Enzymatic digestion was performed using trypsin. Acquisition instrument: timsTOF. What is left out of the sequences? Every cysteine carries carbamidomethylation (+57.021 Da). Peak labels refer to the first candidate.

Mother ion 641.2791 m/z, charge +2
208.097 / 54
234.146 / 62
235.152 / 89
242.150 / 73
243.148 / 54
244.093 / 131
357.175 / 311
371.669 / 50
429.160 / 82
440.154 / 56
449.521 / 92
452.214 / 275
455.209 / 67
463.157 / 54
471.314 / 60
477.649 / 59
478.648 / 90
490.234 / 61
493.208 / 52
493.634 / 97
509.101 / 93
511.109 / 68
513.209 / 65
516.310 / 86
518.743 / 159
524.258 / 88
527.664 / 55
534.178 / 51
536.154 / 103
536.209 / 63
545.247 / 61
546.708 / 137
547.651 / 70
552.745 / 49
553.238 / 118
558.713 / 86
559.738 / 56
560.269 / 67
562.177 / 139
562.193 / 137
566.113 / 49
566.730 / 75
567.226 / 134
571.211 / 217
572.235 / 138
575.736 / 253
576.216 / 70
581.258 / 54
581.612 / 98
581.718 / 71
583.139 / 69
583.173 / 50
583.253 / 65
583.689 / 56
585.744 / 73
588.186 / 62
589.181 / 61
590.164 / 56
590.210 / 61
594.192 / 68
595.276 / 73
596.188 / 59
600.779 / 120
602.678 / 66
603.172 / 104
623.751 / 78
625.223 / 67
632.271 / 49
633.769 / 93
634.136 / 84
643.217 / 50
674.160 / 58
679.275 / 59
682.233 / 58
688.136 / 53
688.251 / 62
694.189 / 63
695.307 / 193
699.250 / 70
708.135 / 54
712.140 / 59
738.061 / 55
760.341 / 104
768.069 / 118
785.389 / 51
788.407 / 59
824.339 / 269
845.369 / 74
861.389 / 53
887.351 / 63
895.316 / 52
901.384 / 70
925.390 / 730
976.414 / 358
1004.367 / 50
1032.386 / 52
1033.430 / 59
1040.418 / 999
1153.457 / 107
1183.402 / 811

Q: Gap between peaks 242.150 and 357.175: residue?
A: The peaks are 115.025 apart, matching aspartate (D) with residue mass 115.027.

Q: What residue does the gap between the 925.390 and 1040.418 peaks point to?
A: The gap is 115.028, which matches aspartate (D), residue mass 115.027.

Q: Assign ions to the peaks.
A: 234.146 [y2+] | 242.150 [b2+] | 357.175 [b3+] | 452.214 [y4+] | 575.736 [y10-H2O++] | 581.258 [y5+] | 632.271 [precursor-H2O++] | 695.307 [y6+] | 760.341 [y7-CH4SO+] | 824.339 [y7+] | 861.389 [y8-CH4SO+] | 901.384 [b8+] | 925.390 [y8+] | 976.414 [y9-CH4SO+] | 1040.418 [y9+]

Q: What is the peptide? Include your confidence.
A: LQDTENEAM(ox)SK
Confidence: 0.99

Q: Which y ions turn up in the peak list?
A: y2, y4, y5, y6, y7, y8 and y9.

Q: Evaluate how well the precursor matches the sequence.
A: Theoretical m/z = 641.2850, thus error = -9.2 ppm.

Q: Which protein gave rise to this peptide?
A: Formin-like protein 2 (FMNL2, A0A3Q1LSX9), residues 409 to 419.

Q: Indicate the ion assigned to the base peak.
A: The signal at m/z 1040.418 is annotated y9+: the last 9 residues (DTENEAMSK), charge 1+.